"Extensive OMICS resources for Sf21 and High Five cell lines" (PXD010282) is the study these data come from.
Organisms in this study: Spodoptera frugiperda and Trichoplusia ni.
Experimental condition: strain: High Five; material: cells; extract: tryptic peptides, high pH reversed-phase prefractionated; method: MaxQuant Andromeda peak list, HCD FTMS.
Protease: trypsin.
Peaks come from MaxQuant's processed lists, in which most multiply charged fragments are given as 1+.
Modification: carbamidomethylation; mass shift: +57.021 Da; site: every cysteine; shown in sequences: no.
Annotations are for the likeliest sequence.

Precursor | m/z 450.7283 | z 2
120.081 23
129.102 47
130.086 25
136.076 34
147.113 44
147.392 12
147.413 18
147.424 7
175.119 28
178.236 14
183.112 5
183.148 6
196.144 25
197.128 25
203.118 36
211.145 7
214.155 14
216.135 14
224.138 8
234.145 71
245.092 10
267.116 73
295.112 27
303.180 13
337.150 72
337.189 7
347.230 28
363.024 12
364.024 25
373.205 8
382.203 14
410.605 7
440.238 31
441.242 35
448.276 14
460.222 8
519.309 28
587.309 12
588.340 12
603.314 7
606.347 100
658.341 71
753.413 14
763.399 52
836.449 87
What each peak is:
y1 +K 147.113
y2 +S 234.145
y3 +L 347.230
y4 +T 448.276
y5 +A 519.309
y6 +S 606.347
y7 +F 753.413
b2 +M[+15.9949]F 295.112
y1-H2O 129.102
y1-NH3 130.086
y2-H2O 216.135
y6-H2O 588.340
b6-CH4SO 603.314
a2 267.116
immonium F 120.081
Sequence: M[+15.9949]FSATLSK
Chance of being right: 0.99
Alternative assignments: none found
Modifications: oxidation on M1 | Precursor mass error: -0.2 ppm | Matched intensity: 43% | Cleavages seen: 7 of 7 | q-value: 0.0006 | Protein match: RNA helicase (LOC118274820, A0A2H1VKS8) | Position in protein: 224-231 | Species: Spodoptera frugiperda | Order not shown by the fragments: none